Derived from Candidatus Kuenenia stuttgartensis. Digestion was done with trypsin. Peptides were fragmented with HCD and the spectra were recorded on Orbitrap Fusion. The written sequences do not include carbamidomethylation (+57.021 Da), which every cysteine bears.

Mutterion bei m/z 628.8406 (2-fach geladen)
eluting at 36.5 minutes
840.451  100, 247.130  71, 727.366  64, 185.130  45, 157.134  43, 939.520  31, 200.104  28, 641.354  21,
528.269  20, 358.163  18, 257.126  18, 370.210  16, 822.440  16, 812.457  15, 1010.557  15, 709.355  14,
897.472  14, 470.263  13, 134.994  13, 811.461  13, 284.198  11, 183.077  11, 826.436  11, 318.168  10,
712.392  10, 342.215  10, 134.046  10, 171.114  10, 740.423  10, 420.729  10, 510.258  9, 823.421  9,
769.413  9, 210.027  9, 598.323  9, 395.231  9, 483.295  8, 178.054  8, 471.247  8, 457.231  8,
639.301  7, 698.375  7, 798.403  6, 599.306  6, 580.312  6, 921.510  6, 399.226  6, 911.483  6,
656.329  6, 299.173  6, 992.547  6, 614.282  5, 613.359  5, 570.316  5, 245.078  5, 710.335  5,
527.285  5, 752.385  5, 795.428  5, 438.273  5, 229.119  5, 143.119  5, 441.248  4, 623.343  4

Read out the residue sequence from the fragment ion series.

Precursor: m/z 628.8406; charge: 2+; neutral mass: 1255.667 Da.

y series, reading in from the C-terminus, initial value water plus a proton (19.018):
y1 134.046: +115.028 = D
y2 247.130: +113.084 = L/I
y3 318.168: +71.038 = A
Remainder from the last y ion to MH+: 938.51 = a stretch that the mass alone does not identify

The b-ion series, read from the N-terminus, with a start of 1.007 (one proton):
b2 200.104: +199.097 = maybe A + Q; order not shown
b3 257.126: +57.022 = G
b4 370.210: +113.084 = L/I
b5 483.295: +113.085 = L/I
b6 598.323: +115.028 = D
b7 727.366: +129.043 = E
b8 840.451: +113.085 = L/I
b9 939.520: +99.069 = V
b10 1010.557: +71.037 = A
(MH+ - H2O) less the final b ion: 228.11 = maybe D + L/I, or E + V, or M + P; order not shown

These singly charged ions give only part of the sequence: (199.097 Da)GLLDELVALD. L stands for leucine or isoleucine, which have the same mass.

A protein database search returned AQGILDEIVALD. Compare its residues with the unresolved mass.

The gap of 199.097 is AQ, calculated 199.096.
Its calculated mass is 1255.666 Da, and the precursor gives 1255.667.

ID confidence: confident
Peaks accounted for:
134.046,y1
143.119,int GI-CO
157.134,int AL-CO
171.114,int GI
183.077,b2-NH3
185.130,int AL
200.104,b2
229.119,y2-H2O
245.078,int DE
247.130,y2
257.126,b3
284.198,int GIL
299.173,int QGI
318.168,y3
342.215,a4
358.163,int LDE
370.210,b4
399.226,y4-H2O
457.231,int DEIV
471.247,int ILDE
483.295,b5
580.312,b6-H2O
598.323,b6
641.354,y6-H2O
709.355,b7-H2O
710.335,b7-NH3
727.366,b7
812.457,a8
822.440,b8-H2O
823.421,b8-NH3
840.451,b8
921.510,b9-H2O
939.520,b9
992.547,b10-H2O
1010.557,b10